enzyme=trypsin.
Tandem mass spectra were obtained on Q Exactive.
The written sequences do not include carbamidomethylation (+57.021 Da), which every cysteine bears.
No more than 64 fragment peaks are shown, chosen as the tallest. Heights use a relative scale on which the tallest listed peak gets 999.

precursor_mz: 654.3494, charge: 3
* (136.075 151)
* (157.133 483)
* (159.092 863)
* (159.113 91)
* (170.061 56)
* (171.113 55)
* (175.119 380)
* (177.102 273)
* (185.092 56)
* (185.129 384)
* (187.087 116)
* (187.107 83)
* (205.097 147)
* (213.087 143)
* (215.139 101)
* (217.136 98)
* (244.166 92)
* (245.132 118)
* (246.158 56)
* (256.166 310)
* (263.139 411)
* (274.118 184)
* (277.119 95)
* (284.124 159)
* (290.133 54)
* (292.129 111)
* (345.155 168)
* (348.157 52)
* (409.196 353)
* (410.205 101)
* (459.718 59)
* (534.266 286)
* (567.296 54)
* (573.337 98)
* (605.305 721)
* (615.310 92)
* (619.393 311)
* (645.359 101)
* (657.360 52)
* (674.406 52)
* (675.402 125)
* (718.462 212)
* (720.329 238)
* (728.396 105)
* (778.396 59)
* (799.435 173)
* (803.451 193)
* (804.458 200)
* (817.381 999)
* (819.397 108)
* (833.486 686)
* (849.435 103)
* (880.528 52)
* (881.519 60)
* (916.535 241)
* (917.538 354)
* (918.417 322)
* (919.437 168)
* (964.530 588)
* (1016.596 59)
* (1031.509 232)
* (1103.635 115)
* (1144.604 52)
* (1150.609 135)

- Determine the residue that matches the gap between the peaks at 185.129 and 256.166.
  Taking the difference yields 71.037, in agreement with alanine (A), residue mass 71.037.

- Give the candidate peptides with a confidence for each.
  AIALFEATLITPDAPFDR [0.99]

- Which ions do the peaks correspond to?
  m/z 175.119: y1
m/z 534.266: y4
m/z 605.305: y5
m/z 720.329: y6
m/z 817.381: y7
m/z 409.196: y7++
m/z 918.417: y8
m/z 459.718: y8++
m/z 1031.509: y9
m/z 1144.604: y10
m/z 185.129: b2
m/z 256.166: b3
m/z 645.359: b6
m/z 799.435: b8-H2O
m/z 157.133: a2
m/z 284.124: internal PDA
m/z 348.157: internal FEA

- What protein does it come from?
  C-type cytochrome (F7D13_08915, A0ABX6EHB0, Methylocystis rosea), residues 192 to 209 (other genes whose proteins hold it: 1).

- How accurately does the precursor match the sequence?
  The calculated m/z equals 654.3508; accordingly, the error equals -2.1 ppm.

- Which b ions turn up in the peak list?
  b2, b3 and b6.